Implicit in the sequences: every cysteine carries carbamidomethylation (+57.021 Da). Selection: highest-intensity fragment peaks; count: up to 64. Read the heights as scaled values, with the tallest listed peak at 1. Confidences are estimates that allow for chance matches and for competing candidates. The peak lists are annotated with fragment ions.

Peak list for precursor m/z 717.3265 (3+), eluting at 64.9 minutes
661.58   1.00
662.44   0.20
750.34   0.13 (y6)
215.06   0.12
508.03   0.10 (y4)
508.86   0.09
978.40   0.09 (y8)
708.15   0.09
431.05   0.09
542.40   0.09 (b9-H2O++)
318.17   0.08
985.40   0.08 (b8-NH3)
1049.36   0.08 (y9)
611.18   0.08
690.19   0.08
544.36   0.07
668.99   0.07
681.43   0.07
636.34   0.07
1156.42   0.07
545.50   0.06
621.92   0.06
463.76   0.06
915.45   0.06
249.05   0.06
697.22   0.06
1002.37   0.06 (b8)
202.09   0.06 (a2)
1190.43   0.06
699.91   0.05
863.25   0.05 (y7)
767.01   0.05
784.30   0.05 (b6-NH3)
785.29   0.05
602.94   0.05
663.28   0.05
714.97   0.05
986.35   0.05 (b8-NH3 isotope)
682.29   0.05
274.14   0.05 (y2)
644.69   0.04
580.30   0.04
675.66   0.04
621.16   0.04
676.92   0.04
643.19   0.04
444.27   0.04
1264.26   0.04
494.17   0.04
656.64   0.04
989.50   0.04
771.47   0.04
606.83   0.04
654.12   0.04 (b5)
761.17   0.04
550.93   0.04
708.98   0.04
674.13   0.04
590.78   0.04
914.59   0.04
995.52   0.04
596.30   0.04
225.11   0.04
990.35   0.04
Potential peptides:
1. QTYM[Oxidation]NFSNVADLNQSM[Oxidation]VR (0.99)
Mods: oxidation on M4 and oxidation on M16
Mass error: +0.4 ppm
Intensity explained: 19%
Bond coverage: 8 of 17
From protein: Type IV pilus assembly protein PilM (HMPREF0389_00416, D6GS60)
Residues: 365-382
Taxon: Filifactor alocis
Measured neutral mass: 2148.958 Da
Order not fixed by the main ion series: Q1-N5, F6-N8, N13-Q14, S15-M16, V17-R18

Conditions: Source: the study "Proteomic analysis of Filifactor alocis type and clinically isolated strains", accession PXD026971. Source organism: Filifactor alocis. Sample details: material: cells; medium: fastidious anaerobe agar; time: 3 days; extract: tryptic digest (PreOmics iST). Digestion: trypsin. The measurements used Orbitrap Fusion as the mass spectrometer and HCD for fragmentation. Low-resolution MS/MS; allow 0.5 m/z on fragment masses.